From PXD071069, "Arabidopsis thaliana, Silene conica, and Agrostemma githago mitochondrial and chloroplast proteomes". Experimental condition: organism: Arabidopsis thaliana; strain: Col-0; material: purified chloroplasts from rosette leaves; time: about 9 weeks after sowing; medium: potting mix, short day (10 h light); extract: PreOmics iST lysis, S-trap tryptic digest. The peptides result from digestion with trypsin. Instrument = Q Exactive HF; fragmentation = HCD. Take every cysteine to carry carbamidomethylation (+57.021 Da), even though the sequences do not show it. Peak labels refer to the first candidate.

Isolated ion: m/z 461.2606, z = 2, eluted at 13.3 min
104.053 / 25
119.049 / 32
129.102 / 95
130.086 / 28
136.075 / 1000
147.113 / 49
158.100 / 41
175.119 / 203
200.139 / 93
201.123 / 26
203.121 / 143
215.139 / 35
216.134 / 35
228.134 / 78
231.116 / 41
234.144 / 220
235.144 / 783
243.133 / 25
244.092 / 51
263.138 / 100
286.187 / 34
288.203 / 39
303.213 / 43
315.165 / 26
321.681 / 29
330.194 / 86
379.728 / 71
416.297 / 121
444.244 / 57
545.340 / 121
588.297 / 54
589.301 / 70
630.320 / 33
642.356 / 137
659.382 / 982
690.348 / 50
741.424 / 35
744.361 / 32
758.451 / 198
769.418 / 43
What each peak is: 175.119: y1; 303.213: y2; 416.297: y3; 545.340: y4; 659.382: y5; 330.194: y5++; 758.451: y6; 379.728: y6++; 263.138: b2; 286.187: y2-NH3; 642.356: y5-NH3; 321.681: y5-NH3++; 741.424: y6-NH3; 235.144: a2; 215.139: int(EI-CO); 243.133: int(EI); 244.092: int(NE); 136.075: immonium Y
Sequence: YVNEIKR
Confidence in the match: firm, 99%
Modifications: none
Theoretical neutral mass: 920.5080 Da
Precursor mass error: -1.4 ppm
Share of listed intensity explained: 76%
Cleavages seen: 6 of 6
Order not fixed by the main ion series: none